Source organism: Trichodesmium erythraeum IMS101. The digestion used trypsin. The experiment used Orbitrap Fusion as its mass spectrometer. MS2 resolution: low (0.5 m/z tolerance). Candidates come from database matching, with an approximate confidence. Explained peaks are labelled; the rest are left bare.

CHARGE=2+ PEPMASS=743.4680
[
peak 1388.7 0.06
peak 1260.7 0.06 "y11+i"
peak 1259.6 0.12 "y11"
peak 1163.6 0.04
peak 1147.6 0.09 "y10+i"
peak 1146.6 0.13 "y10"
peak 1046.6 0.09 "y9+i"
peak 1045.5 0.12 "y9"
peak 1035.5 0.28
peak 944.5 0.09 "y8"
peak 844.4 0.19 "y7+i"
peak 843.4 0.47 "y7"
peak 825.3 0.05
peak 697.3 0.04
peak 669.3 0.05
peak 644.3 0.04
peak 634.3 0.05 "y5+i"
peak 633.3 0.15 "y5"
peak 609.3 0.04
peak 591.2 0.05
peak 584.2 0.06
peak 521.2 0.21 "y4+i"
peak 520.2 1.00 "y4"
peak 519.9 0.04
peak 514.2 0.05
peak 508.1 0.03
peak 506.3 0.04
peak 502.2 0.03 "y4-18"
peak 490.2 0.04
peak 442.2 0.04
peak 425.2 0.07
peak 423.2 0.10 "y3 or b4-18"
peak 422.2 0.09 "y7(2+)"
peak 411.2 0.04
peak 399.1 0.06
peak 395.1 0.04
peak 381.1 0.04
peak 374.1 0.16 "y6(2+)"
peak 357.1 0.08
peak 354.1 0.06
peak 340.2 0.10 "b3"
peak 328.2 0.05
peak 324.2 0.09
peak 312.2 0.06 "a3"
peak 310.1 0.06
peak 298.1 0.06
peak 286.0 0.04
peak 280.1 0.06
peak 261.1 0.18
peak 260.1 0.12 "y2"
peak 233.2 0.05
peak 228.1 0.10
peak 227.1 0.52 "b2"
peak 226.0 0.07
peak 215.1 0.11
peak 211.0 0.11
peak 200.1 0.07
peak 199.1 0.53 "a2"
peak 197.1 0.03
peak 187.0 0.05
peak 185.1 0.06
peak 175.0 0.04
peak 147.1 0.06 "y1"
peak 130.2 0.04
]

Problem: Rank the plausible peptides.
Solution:
- LILTTTPLLPYLK (confidence 99%)

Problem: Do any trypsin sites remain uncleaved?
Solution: Missed cleavages: none.

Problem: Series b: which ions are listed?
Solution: b2 and b3.

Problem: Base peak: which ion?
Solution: You are looking at y4 at m/z 520.2, which corresponds to the last 4 residues (PYLK), charge 1+.

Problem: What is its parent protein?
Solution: AMP-dependent synthetase and ligase (Tery_2109, Q113H9), residues 112 to 124.